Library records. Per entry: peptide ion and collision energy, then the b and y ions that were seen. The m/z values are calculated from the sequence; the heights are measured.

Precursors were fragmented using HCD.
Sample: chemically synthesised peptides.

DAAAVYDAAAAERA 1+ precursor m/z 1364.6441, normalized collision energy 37
187.071	220	b2
246.156	200	y2
258.108	829	b3
329.146	999	b4
428.214	300	b5
446.236	90	y4
517.273	80	y5
588.310	529	y6
659.347	849	y7
1178.580	210	y12
1249.617	230	y13

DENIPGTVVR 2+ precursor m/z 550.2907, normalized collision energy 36
175.119	100	y1
245.077	280	b2
274.187	10	y2
314.692	40	y6(2+)
359.120	180	b3
472.204	20	b4
531.325	60	y5
628.378	999	y6
741.462	50	y7
855.505	40	y8

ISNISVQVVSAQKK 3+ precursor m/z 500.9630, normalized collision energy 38
147.113	160	y1
201.123	350	b2
275.208	410	y2
281.171	20	y5(2+)
315.166	789	b3
330.706	50	y6(2+)
403.266	210	y3
428.250	120	b4
444.269	70	y8(2+)
474.303	300	y4
493.803	40	y9(2+)
515.282	90	b5
537.319	100	y10(2+)
561.336	999	y5
593.861	50	y11(2+)
614.351	70	b6
660.404	969	y6
694.399	20	y13(2+)
742.409	80	b7
759.472	659	y7
887.531	450	y8
986.599	250	y9
1073.631	539	y10
1186.715	40	y11

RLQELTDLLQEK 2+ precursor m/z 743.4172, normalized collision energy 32
147.113	238	y1
276.155	238	y2
404.214	143	y3
428.730	95	b7(2+)
485.272	95	b8(2+)
517.298	95	y4
527.294	95	b4
630.382	143	y5
856.452	999	b7
969.536	619	b8
1082.620	714	b9
1210.679	357	b10
1339.722	238	b11

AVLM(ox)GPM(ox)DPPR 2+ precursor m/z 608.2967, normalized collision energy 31
171.113	190	b2
175.119	70	y1
272.172	30	y2
284.197	190	b3
364.673	40	y6(2+)
369.224	999	y3
393.184	60	y7(2+)
431.232	70	b4
466.702	180	y8(2+)
484.251	40	y4
488.254	20	b5
523.244	230	y9(2+)
572.778	10	y10(2+)
728.340	120	y6
785.361	559	y7
847.369	30	b8
932.396	200	y8
1045.480	120	y9

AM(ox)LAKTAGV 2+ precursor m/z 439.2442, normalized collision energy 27
118.086	80	y1
175.108	140	y2
219.080	440	b2
246.145	10	y3
330.208	20	y7(2+)
332.164	140	b3
347.193	40	y4
403.201	30	b4
403.726	200	y8(2+)
475.287	140	y5
531.296	10	b5
546.325	450	y6
632.344	30	b6
659.409	999	y7
703.381	70	b7
760.402	80	b8
806.444	10	y8

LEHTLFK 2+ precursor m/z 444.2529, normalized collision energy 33
147.113	999	y1
243.134	260	b2
294.181	809	y2
323.190	839	y5(2+)
380.193	400	b3
387.711	160	y6(2+)
407.265	440	y3
481.241	599	b4
508.313	729	y4
594.325	190	b5
645.372	919	y5
741.393	70	b6
774.414	509	y6

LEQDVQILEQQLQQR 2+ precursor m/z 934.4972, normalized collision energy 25
175.119	130	y1
243.134	110	b2
303.178	230	y2
371.193	110	b3
431.236	370	y3
486.219	260	b4
544.320	240	y4
585.288	330	b5
642.357	20	y10(2+)
672.379	240	y5
691.891	10	y11(2+)
713.346	290	b6
800.437	390	y6
813.434	150	y13(2+)
826.430	380	b7
877.955	20	y14(2+)
929.480	689	y7
939.515	170	b8
1042.564	999	y8
1068.557	110	b9
1155.648	509	y9
1196.616	60	b10
1283.707	719	y10
1324.674	80	b11
1382.775	130	y11
1437.758	90	b12
1497.802	140	y12
1565.817	40	b13
1625.861	20	y13
1693.875	20	b14

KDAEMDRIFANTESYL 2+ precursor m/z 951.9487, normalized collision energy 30
132.102	30	y1
244.129	160	b2
295.165	450	y2
315.166	80	b3
382.197	70	y3
444.209	70	b4
511.240	50	y4
575.249	30	b5
589.287	60	b10(2+)
612.288	50	y5
646.309	240	b11(2+)
690.276	130	b6
696.832	330	b12(2+)
726.330	50	y6
730.348	30	y12(2+)
761.354	749	b13(2+)
804.870	999	b14(2+)
846.377	180	b7
886.401	470	b15(2+)
959.461	160	b8
1106.530	340	b9
1177.567	260	b10
1213.621	110	y10
1291.610	180	b11
1328.648	50	y11
1459.689	60	y12
1521.700	90	b13